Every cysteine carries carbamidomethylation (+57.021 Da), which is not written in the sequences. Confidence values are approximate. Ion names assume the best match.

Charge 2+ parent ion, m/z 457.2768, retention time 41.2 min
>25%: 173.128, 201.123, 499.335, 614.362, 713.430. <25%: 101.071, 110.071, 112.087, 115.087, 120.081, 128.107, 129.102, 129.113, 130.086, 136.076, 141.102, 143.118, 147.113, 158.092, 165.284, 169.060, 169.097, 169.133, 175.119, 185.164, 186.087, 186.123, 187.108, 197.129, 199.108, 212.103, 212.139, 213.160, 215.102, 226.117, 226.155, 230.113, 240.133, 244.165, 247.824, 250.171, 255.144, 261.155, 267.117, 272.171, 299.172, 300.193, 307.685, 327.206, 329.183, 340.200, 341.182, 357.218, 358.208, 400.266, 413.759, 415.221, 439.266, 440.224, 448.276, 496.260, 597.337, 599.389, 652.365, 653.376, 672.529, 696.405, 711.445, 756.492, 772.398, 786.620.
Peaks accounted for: 112.087 Imm-R-NH3, 129.113 Imm-R, 158.092 y1-NH3, 173.128 a2, 175.119 y1, 185.164 int. LV-CO, 187.108 int. VD-CO, 201.123 b2, 213.160 int. LV, 215.102 int. VD, 226.155 int. KP, 250.171 y4²⁺, 255.144 y2-NH3, 272.171 y2, 299.172 y5-NH3²⁺, 300.193 b3, 307.685 y5²⁺, 357.218 y6²⁺, 400.266 y3, 413.759 y7²⁺, 415.221 b4, 448.276 precursor-H2O²⁺, 499.335 y4, 597.337 y5-NH3, 614.362 y5, 696.405 y6-NH3, 713.430 y6
Match: SLVDVKPR (99%)
Calculated monoisotopic mass: 912.5393 Da | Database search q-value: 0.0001 | Precursor neutral mass: 912.539 Da | Order taken from the database: none

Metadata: Protease used: trypsin. Acquisition was done on Q Exactive.